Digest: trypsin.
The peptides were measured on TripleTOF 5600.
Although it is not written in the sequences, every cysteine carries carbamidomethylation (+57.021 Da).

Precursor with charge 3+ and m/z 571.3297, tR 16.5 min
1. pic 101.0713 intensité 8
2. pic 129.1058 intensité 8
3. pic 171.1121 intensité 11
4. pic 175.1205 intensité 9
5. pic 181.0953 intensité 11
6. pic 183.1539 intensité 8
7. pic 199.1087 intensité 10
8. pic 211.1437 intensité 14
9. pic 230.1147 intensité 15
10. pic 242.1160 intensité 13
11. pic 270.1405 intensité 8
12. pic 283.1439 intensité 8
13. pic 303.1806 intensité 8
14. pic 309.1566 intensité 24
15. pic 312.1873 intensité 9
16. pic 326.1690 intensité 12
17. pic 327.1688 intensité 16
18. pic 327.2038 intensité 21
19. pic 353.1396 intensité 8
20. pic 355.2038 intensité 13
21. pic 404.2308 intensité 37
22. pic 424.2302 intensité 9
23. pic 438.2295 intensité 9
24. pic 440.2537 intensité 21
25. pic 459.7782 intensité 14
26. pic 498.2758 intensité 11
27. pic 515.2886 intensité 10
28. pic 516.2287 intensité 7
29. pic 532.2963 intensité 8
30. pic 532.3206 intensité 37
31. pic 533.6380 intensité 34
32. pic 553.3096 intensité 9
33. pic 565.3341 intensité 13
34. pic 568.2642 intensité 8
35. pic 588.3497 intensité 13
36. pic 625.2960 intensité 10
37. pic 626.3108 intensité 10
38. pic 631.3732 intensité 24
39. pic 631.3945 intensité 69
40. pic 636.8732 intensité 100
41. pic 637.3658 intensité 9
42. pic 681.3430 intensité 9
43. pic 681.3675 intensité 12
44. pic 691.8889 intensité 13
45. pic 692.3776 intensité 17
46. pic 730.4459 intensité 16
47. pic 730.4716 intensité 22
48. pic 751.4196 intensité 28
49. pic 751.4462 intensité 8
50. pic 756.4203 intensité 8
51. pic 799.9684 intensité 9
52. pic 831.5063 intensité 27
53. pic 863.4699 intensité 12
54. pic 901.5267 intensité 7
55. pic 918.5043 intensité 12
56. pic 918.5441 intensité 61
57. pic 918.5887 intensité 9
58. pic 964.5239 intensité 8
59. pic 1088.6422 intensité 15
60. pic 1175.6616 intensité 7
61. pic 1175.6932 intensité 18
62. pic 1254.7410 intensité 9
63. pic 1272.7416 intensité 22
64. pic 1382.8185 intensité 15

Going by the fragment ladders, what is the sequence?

The 3+ precursor at m/z 571.3297 corresponds to a neutral mass of 1710.967 Da.

y ladder (C-terminus first), start = water + proton (19.018):
y1 175.1205: +156.1027 = R
y2 303.1806: +128.0601 = Q
y3 404.2308: +101.0502 = T
y4 532.3206: +128.0898 = K
y5 631.3945: +99.0739 = V
y6 730.4459: +99.0514 = V
y7 831.5063: +101.0604 = T
y8 918.5441: +87.0378 = S
y10 1088.6422: +170.0981 = maybe A + V, or G + L/I; order not shown
y11 1175.6616: +87.0194 = S
The whole peptide (MH+) lies 536.31 above the last y ion, matching a gap that this step does not resolve

Start at 1.007 (a proton) and follow the b series from the N-terminus:
b2 211.1437: +210.1364 = maybe L/I + P; order not shown
b3 312.1873: +101.0436 = T
b4 440.2537: +128.0664 = Q
b? 681.3675: +241.1138 = a gap that this step does not resolve

Across the two ladders, b 440.2537 to the complement of y 1175.6616: 97.07 = P
Across the two ladders, b 681.3675 to the complement of y 1088.6422: 57.03 = G
Across the two ladders, b 681.3675 to the complement of y 918.5441: 113.07 = L/I

These singly charged ions give only part of the sequence: [210.1364 Da]TQPSGLSTVVKTQR. Mass does not tell L from I, so L stands for either.

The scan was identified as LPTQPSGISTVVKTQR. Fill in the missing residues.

LP accounts for the 210.1364 gap (calc. 210.137).
The peptide's calculated mass is 1710.963 Da.

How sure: 0.99
Annotation: 101.0713: imm(Q), 175.1205: y1, 183.1539: a2, 199.1087: int PT, 211.1437: b2, 230.1147: int TQ, 242.1160: int PSG, 303.1806: y2, 309.1566: int PTQ-H2O, 312.1873: b3, 327.1688: int PTQ, 404.2308: y3, 440.2537: b4, 459.7782: y8(2+), 515.2886: y4-NH3, 532.3206: y4, 533.6380: y15(3+), 565.3341: prec-H2O(3+), 588.3497: y11(2+), 631.3945: y5, 636.8732: y12(2+), 681.3675: b7, 691.8889: y13-H2O(2+), 692.3776: y13-NH3(2+), 730.4459: y6, 751.4196: y14(2+), 799.9684: y15(2+), 831.5063: y7, 863.4699: b9-H2O, 901.5267: y8-NH3, 918.5441: y8, 964.5239: b10-H2O, 1088.6422: y10, 1175.6616: y11, 1254.7410: y12-H2O, 1272.7416: y12